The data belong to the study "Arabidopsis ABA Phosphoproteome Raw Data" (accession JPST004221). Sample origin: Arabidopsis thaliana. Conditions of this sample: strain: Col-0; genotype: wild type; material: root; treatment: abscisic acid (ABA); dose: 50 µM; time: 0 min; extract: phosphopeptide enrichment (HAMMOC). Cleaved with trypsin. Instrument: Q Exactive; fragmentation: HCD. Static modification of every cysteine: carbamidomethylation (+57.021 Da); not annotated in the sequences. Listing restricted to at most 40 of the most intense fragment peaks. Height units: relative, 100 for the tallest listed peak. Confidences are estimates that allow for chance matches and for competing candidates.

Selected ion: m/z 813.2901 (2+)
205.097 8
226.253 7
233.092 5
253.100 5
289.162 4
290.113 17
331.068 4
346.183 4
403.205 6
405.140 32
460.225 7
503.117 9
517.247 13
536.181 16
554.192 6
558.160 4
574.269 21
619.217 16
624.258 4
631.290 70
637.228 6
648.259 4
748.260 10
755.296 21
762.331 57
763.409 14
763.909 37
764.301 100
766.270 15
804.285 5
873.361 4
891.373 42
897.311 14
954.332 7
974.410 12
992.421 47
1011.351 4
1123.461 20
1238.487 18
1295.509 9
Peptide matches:
1. S[+79.9663]YGDMTEMGGGGGGGGR [confident, 99%]
PTMs: phosphorylation on S1; Elemental formula: C59H93N20O28PS2; Monoisotopic mass: 1624.5647 Da; Precursor mass error: +0.6 ppm; Matched intensity: 81%; Bonds covered: 13 of 16; Order not shown by the fragments: S1-Y2, G15-R17
Peak assignments: y3 289.162 | y4 346.183 | y5 403.205 | y6 460.225 | y7 517.247 | y8 574.269 | y9 631.290 | y10 762.331 | y11 891.373 | y12 992.421 | y13 1123.461 | y14 1238.487 | y15 1295.509 | y15++ 648.259 | b2 331.068 | b4 503.117 | y11-H2O 873.361 | y12-H2O 974.410 | b2-H3PO4 233.092 | b3-H3PO4 290.113 | b4-H3PO4 405.140 | b5-H3PO4 536.181 | b6-H3PO4 637.228 | b7-H3PO4 766.270 | b8-H3PO4 897.311 | b9-H3PO4 954.332 | b10-H3PO4 1011.351 | precursor-H3PO4++ 764.301 | precursor-H2O++ 804.285